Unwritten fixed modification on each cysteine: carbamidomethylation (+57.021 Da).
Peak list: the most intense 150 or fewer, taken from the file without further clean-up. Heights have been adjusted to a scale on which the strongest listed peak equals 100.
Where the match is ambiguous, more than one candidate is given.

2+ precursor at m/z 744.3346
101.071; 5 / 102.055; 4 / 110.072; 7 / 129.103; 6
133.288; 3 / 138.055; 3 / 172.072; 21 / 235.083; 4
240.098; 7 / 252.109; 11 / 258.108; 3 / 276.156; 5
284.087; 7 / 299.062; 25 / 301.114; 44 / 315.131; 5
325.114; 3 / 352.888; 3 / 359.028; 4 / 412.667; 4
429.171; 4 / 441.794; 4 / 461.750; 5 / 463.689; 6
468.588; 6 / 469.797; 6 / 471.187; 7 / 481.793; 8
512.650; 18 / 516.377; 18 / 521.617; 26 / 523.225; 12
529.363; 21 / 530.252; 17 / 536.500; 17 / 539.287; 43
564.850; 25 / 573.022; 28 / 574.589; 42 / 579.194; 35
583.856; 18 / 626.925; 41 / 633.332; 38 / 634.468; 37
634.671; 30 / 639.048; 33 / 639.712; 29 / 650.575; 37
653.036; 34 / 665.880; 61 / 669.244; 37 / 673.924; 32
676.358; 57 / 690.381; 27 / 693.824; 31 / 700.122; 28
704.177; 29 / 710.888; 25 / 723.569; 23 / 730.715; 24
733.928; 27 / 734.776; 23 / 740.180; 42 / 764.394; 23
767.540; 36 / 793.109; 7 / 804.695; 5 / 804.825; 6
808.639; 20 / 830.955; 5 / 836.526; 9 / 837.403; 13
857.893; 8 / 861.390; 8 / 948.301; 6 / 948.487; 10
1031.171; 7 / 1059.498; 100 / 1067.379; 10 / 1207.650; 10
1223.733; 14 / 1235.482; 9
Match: NGEQPTANEEAAEK
Reliability: 0.90
Modified residues: none | Chemical formula: C59H94N18O27 | Explained intensity: 14% | Bond coverage: 5 of 13 | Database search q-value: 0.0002 | Protein match: PH domain-containing protein (Tb03.48O8.360, Q582W2) | Species: Trypanosoma brucei | Residues the ladder does not order: N1-G2, P5-T6, A7-A12, E13-K14
Assignments: y2 +EK at 276.156, y8 at 861.390, y10 +PT at 1059.498, y10 2+ at 530.252, b2 +NG at 172.072, b3 +E at 301.114, b4 +Q at 429.171, y1-H2O at 129.103, b3-NH3 at 284.087, immonium Q at 101.071, immonium E at 102.055

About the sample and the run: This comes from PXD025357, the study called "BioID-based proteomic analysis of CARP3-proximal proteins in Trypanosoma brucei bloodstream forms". Source species: Trypanosoma brucei. Sample conditions: material: cells; time: bloodstream form. Proteolytic enzyme: trypsin. MS used: Q Exactive. Fragment peaks have been charge-reduced to 1+ wherever their charge could be determined.